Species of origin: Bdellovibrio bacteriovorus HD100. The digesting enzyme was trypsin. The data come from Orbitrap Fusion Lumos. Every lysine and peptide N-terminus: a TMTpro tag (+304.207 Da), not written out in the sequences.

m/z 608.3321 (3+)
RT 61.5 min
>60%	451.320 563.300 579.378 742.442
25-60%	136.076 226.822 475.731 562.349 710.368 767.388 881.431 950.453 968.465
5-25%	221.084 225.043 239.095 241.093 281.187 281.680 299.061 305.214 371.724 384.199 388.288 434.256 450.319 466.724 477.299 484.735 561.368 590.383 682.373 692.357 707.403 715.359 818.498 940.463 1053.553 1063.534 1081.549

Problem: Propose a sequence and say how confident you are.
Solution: EEFGNSLYQK
Conf.: 99%

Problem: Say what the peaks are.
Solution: Y immonium = 136.076, y2-NH3^2 = 281.680, whole tag = 305.214, y3^2 = 371.724, b1 = 434.256, y1 = 451.320, y2-H2O = 561.368, y2-NH3 = 562.349, b2 = 563.300, y2 = 579.378, a3 = 682.373, b3-H2O = 692.357, b3 = 710.368, y3 = 742.442, b4 = 767.388, b5 = 881.431, a6 = 940.463, b6-H2O = 950.453, b6 = 968.465, a7 = 1053.553, b7-H2O = 1063.534, b7 = 1081.549

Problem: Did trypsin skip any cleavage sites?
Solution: No missed cleavages.

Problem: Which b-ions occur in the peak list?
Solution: b1, b2, b3, b4, b5, b6 and b7.

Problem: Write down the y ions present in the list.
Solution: y1, y2 and y3.

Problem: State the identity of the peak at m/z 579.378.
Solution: The ion observed at m/z 579.378 is y2. It represents the last 2 residues (QK), charge 1+.